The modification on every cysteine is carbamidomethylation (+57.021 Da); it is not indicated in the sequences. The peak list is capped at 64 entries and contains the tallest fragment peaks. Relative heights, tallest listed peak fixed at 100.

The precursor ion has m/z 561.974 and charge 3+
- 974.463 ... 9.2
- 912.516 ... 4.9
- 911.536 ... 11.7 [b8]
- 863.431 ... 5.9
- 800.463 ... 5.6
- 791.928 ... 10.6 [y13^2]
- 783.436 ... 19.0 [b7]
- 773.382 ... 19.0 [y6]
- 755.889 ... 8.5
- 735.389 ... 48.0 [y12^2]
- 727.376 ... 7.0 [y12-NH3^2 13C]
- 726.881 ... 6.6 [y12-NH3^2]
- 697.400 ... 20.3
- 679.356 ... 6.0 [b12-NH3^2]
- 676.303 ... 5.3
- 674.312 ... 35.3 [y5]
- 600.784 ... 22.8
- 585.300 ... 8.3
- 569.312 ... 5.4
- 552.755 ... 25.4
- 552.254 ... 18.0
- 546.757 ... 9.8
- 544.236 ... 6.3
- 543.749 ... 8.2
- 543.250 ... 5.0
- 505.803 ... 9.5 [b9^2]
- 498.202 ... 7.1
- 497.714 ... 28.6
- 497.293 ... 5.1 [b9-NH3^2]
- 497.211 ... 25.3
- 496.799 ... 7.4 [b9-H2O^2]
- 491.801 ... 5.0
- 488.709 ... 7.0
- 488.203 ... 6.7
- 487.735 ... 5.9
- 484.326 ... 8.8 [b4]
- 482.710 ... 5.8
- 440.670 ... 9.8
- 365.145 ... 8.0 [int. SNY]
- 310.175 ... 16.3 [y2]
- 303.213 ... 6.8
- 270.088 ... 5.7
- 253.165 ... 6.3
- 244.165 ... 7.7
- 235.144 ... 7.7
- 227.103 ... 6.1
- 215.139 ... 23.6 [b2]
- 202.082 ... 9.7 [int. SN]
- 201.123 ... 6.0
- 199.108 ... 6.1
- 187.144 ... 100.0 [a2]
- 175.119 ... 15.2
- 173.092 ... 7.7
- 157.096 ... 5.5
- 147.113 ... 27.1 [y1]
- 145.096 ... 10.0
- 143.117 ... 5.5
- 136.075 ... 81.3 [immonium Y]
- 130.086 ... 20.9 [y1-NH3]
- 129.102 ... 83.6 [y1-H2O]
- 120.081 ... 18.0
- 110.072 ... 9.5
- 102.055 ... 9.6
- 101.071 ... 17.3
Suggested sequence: TLLRPSDKVSNYYK
Reliability: 99%
PTMs: none; Molecular formula: C76H122N20O23; Monoisotopic mass: 1682.8992 Da; From protein: EF-hand domain-containing family member B (EFHB, Q8N7U6); Species: Homo sapiens; Neutral mass: 1682.900 Da; Stretches of unproven order: L3-R4, P5-D7, S10-Y12

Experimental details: The origin of the sample is Homo sapiens. Recorded for this sample: material: ejaculated spermatozoa. Proteins were cut into peptides with trypsin. Spectra were acquired by HCD fragmentation.